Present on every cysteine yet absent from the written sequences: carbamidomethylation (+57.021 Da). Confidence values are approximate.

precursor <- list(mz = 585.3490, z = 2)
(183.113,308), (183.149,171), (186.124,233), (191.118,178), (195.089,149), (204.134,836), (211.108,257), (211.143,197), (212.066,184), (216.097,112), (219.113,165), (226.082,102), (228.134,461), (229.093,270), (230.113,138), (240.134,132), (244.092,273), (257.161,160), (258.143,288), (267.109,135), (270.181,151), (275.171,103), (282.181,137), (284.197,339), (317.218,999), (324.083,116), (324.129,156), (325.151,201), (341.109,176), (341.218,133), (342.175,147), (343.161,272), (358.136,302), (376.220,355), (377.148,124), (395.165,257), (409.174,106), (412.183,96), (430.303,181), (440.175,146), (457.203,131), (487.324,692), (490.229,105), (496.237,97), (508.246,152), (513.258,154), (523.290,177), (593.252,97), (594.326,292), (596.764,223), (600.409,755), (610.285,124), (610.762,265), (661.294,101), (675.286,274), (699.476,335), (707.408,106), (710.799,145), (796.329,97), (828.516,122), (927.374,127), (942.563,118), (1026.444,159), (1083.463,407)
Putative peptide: INNEVLGILGK 99%
Formula: C52H92N14O16 | Theoretical neutral mass: 1168.6816 Da | Precursor mass error: +1.6 ppm | Matched intensity: 46% | Bonds covered: 8 of 10 | From protein: MIF4G domain-containing protein (LMXM_10_1080, E9ANB8) | Measured neutral mass: 1168.683 Da | Order not shown by the fragments: I1-N2, G10-K11
Assignments:
* 204.134 = y2
* 317.218 = y3
* 430.303 = y4
* 487.324 = y5
* 600.409 = y6
* 699.476 = y7
* 828.516 = y8
* 942.563 = y9
* 228.134 = b2
* 342.175 = b3
* 186.124 = y2-H2O
* 211.108 = b2-NH3
* 325.151 = b3-NH3
* 270.181 = int VLG
* 284.197 = int LGI
* 341.218 = int GILG
* 343.161 = int NEV
* 358.136 = int NNE
* 457.203 = int NNEV

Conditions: The sample analysed here came from Leishmania mexicana MHOM/GT/2001/U1103. Sample details: strain: MHOM/GT/2001/U1103 Cas9 T7; material: flagellar skeletons (axonemes) of promastigotes; genotype: parental (Cas9 T7); extract: detergent- and salt-insoluble flagellar skeleton fraction. Digestion enzyme: trypsin. Instrument = Q Exactive; fragmentation = HCD.